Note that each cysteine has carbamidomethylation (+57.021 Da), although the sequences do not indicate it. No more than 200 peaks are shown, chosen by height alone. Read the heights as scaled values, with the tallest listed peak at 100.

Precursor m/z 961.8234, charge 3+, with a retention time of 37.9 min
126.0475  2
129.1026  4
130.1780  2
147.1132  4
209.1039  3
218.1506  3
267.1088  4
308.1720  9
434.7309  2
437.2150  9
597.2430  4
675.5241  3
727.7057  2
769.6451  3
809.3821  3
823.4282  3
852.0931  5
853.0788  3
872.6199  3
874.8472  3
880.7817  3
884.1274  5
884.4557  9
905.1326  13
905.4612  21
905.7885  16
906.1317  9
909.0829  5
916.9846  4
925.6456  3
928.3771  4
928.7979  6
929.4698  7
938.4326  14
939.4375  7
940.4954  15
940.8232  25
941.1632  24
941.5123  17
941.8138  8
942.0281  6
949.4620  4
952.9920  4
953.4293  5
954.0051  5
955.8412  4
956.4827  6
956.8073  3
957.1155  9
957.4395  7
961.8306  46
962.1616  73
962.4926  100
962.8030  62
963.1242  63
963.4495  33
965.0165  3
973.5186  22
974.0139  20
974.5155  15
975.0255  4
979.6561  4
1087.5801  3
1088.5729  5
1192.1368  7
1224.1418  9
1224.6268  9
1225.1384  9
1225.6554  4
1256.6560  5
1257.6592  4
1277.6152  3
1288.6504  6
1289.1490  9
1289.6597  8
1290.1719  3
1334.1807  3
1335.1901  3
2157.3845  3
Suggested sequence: VAHECILDIRPLKEETGISEM[Oxidation]DIAK
Confidence: 0.90
Theoretical neutral mass: 2882.4518 Da | Order not fixed by the main ion series: A2-H3, R10-T16, G17-I18, S19-I23
Fragment matches: 129.1026: y1-H2O | 147.1132: y1 | 218.1506: y2 | 308.1720: b3 | 437.2150: b4 | 597.2430: b5 | 809.3821: y7 | 823.4282: b7 | 916.9846: y16++ | 928.7979: y24+++ | 938.4326: b8 | 939.4375: b8 13C | 940.4954: prec-CH4SO+++ | 940.8232: prec-CH4SO+++ 13C | 941.1632: prec-CH4SO+++ 13C2 | 952.9920: b16++ | 955.8412: prec-H2O+++ | 961.8306: prec+++ | 962.1616: prec+++ 13C | 962.4926: prec+++ 13C2 | 965.0165: y17-NH3++ | 973.5186: y17++ | 974.0139: y17++ 13C | 974.5155: y17++ 13C2 | 975.0255: y17++ 13C3 | 1087.5801: y19++ | 1192.1368: y21-CH4SO++ | 1224.1418: y21++ | 1256.6560: y22-CH4SO++ | 1288.6504: y22++ | 1289.1490: y22++ 13C | 1289.6597: y22++ 13C2 | 1290.1719: y22++ 13C3

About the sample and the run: The enzyme used for digestion was trypsin. These are HCD spectra acquired on LTQ Orbitrap Elite.